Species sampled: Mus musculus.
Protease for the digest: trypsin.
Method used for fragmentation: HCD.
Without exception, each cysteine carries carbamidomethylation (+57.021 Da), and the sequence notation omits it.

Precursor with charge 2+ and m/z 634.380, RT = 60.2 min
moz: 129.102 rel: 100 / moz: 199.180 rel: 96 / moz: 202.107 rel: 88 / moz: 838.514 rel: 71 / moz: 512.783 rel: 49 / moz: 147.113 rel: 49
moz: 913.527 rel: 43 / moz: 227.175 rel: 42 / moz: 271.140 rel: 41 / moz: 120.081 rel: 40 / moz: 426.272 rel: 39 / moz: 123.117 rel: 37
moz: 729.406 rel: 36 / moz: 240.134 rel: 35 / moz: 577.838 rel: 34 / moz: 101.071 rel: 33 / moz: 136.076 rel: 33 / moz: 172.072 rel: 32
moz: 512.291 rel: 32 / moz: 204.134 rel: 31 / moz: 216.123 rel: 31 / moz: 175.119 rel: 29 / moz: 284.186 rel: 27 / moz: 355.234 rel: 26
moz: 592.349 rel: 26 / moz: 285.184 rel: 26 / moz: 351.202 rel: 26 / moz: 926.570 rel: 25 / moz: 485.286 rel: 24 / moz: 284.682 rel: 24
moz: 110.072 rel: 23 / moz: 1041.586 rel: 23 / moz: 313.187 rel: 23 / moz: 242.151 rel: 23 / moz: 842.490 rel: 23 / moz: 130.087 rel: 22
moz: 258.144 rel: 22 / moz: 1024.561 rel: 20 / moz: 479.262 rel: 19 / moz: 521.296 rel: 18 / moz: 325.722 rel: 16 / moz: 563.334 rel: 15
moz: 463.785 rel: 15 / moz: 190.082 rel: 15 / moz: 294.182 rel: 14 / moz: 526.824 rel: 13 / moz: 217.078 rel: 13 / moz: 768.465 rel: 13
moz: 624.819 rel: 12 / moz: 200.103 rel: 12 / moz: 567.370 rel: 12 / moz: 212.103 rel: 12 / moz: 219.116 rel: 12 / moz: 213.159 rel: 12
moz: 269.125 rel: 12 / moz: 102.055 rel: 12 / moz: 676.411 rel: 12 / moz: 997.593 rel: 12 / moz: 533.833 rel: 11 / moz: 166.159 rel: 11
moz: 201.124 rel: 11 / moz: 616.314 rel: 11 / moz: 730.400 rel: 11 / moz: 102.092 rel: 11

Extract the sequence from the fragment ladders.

From precursor m/z 634.380 and charge 2+, the neutral mass comes to 1266.745 Da.

y series, reading in from the C-terminus, initial value water plus a proton (19.018):
y1 147.113: +128.095 = K
y2 204.134: +57.021 = G
y3 351.202: +147.068 = F
y4 479.262: +128.060 = Q
y5 592.349: +113.087 = L/I
y6 729.406: +137.057 = H
y7 842.490: +113.084 = L/I
y8 913.527: +71.037 = A
y9 1041.586: +128.059 = Q
Last y ion to whole peptide (MH+): 226.17 = maybe L/I + L/I

For the b series, read from the N-terminus and start from a proton (1.007):
b2 227.175: +226.168 = maybe L/I + L/I
b3 355.234: +128.059 = Q
b4 426.272: +71.038 = A
b6 676.411: +250.139 = perhaps H + L/I (order unknown)

From these steps alone: [gap 226.168]QALHLQFGK. I and L are not distinguished.

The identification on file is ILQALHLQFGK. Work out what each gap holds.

IL accounts for the 226.168 gap (calc. 226.168).
The whole peptide comes to 1266.745 Da, against 1266.745 measured.

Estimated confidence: 99%
Interpreted peaks: 129.102 is y1-18; 199.180 is a2; 512.783 is y9-17^2; 147.113 is y1; 913.527 is y8; 227.175 is b2; 120.081 is imm. F; 426.272 is b4; 729.406 is y6; 577.838 is y10^2; 101.071 is imm. Q; 204.134 is y2; 355.234 is b3; 592.349 is y5; 351.202 is y3; 110.072 is imm. H; 1041.586 is y9; 313.187 is internal LQA; 242.151 is internal LQ; 842.490 is y7; 130.087 is y1-17; 1024.561 is y9-17; 479.262 is y4; 521.296 is y9^2; 200.103 is internal QA; 676.411 is b6